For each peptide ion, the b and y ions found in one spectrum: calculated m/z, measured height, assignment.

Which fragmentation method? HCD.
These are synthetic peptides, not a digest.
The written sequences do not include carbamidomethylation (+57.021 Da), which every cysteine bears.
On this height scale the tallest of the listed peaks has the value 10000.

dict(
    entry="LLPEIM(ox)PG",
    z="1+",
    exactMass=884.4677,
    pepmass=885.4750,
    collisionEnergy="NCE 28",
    ms2={173.092: (400, "y2"), 227.175: (200, "b2"), 320.127: (2800, "y3"), 433.212: (1000, "y4"), 453.271: (1200, "b4"), 566.355: (1100, "b5"), 659.307: (10000, "y6"), 713.390: (2800, "b6"), 772.391: (300, "y7")}
)

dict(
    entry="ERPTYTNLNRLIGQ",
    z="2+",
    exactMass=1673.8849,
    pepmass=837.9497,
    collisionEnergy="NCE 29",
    ms2={147.076: (833, "y1"), 204.098: (1459, "y2"), 286.151: (5415, "b2"), 317.182: (417, "y3"), 586.367: (208, "y5"), 623.320: (1666, "b10 2+"), 647.315: (208, "b5"), 679.862: (417, "b11 2+"), 695.378: (1459, "y12 2+"), 700.410: (625, "y6"), 736.404: (625, "b12 2+"), 764.915: (3750, "b13 2+"), 773.428: (10000, "y13 2+"), 813.494: (417, "y7"), 862.405: (417, "b7"), 927.537: (625, "y8"), 975.489: (417, "b8"), 1028.585: (833, "y9"), 1089.532: (208, "b9"), 1191.648: (625, "y10"), 1292.696: (208, "y11"), 1389.749: (5625, "y12")}
)

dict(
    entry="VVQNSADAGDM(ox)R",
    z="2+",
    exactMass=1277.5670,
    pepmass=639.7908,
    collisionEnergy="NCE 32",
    ms2={175.119: (1100, "y1"), 199.144: (6299, "b2"), 322.154: (9102, "y2"), 327.203: (3601, "b3"), 376.156: (100, "y7 2+"), 419.672: (100, "y8 2+"), 437.181: (900, "y3"), 441.246: (700, "b4"), 476.693: (100, "y9 2+"), 494.203: (5698, "y4"), 528.278: (900, "b5"), 540.722: (900, "y10 2+"), 565.240: (9800, "y5"), 590.257: (400, "y11 2+"), 680.267: (8398, "y6"), 751.304: (6001, "y7"), 838.336: (7002, "y8"), 952.379: (10000, "y9"), 1080.438: (4199, "y10"), 1179.506: (400, "y11")}
)

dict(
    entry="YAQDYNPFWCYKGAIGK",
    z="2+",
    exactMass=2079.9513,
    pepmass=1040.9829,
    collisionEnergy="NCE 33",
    ms2={147.113: (1000, "y1"), 204.134: (5400, "y2"), 235.108: (2700, "b2"), 317.218: (2500, "y3"), 363.166: (2400, "b3"), 388.255: (900, "y4"), 445.277: (4399, "y5"), 478.193: (5298, "b4"), 541.776: (100, "y9 2+"), 573.372: (3501, "y6"), 615.310: (300, "y10 2+"), 641.257: (1500, "b5"), 663.837: (2300, "y11 2+"), 720.858: (500, "y12 2+"), 736.435: (2600, "y7"), 755.299: (2200, "b6"), 802.390: (600, "y13 2+"), 852.352: (200, "b7"), 859.903: (100, "y14 2+"), 896.466: (4600, "y8"), 923.933: (400, "y15 2+"), 939.419: (1200, "b15 2+"), 959.451: (400, "y16 2+"), 999.421: (400, "b8"), 1082.545: (3401, "y9"), 1185.500: (200, "b9"), 1229.614: (1200, "y10"), 1326.666: (10000, "y11"), 1440.709: (2600, "y12"), 1603.773: (500, "y13"), 1718.800: (400, "y14"), 1764.748: (100, "b14")}
)

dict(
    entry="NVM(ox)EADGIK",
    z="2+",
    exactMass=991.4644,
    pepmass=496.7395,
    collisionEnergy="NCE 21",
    ms2={147.113: (700, "y1"), 214.119: (3201, "b2"), 317.218: (500, "y3"), 361.154: (700, "b3"), 390.184: (900, "y7 2+"), 432.245: (300, "y4"), 439.718: (2200, "y8 2+"), 490.197: (300, "b4"), 503.282: (600, "y5"), 561.234: (100, "b5"), 632.325: (2000, "y6"), 676.261: (200, "b6"), 779.360: (10000, "y7"), 846.366: (400, "b8"), 878.429: (200, "y8")}
)

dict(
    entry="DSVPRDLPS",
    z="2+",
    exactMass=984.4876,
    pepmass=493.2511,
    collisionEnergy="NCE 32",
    ms2={203.066: (1000, "b2"), 203.103: (3401, "y2"), 555.289: (200, "b5"), 587.315: (200, "y5"), 670.315: (2400, "b6"), 684.367: (10000, "y6"), 783.400: (3301, "b7")}
)

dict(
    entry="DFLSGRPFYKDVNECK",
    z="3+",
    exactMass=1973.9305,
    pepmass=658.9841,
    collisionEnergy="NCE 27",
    ms2={147.113: (217, "y1"), 263.103: (5220, "b2"), 307.143: (1522, "y2"), 376.187: (870, "b3"), 463.219: (217, "b4"), 550.229: (435, "y4"), 649.297: (870, "y5"), 650.306: (435, "y10 2+"), 663.828: (435, "b11 2+"), 676.341: (435, "b6"), 756.867: (2174, "y12 2+"), 764.324: (1305, "y6"), 800.383: (10000, "y13 2+"), 834.904: (435, "b14 2+"), 856.925: (10000, "y14 2+"), 892.419: (435, "y7"), 920.462: (217, "b8"), 1083.526: (435, "b9")}
)

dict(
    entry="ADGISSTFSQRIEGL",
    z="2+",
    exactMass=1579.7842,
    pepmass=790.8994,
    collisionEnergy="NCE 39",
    ms2={132.102: (1000, "y1"), 187.071: (6602, "b2"), 189.123: (900, "y2"), 244.093: (10000, "b3"), 357.177: (500, "b4"), 431.250: (200, "y4"), 444.209: (300, "b5"), 587.351: (1500, "y5"), 715.410: (1000, "y6"), 802.442: (3701, "y7"), 949.510: (3799, "y8"), 1050.558: (2500, "y9"), 1137.590: (3301, "y10"), 1150.549: (400, "b11"), 1224.622: (8501, "y11"), 1337.706: (100, "y12"), 1394.727: (300, "y13")}
)

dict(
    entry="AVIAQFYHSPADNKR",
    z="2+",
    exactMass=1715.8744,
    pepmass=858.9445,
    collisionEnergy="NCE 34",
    ms2={171.113: (4500, "b2"), 175.119: (4199, "y1"), 284.197: (6699, "b3"), 303.214: (600, "y2"), 355.234: (3301, "b4"), 417.257: (6699, "y3"), 462.736: (1300, "y8 2+"), 483.293: (1300, "b5"), 532.284: (500, "y4"), 544.268: (800, "y9 2+"), 603.321: (500, "y5"), 617.802: (1200, "y10 2+"), 630.361: (1600, "b6"), 681.831: (900, "y11 2+"), 700.374: (8301, "y6"), 717.350: (2900, "y12 2+"), 773.892: (2200, "y13 2+"), 787.406: (9800, "y7"), 793.424: (400, "b7"), 823.426: (600, "y14 2+"), 924.465: (10000, "y8"), 930.483: (1100, "b8"), 1017.515: (1300, "b9"), 1087.528: (7700, "y9"), 1234.596: (5898, "y10"), 1300.632: (600, "b12"), 1362.655: (2500, "y11"), 1433.692: (3101, "y12"), 1546.776: (500, "y13")}
)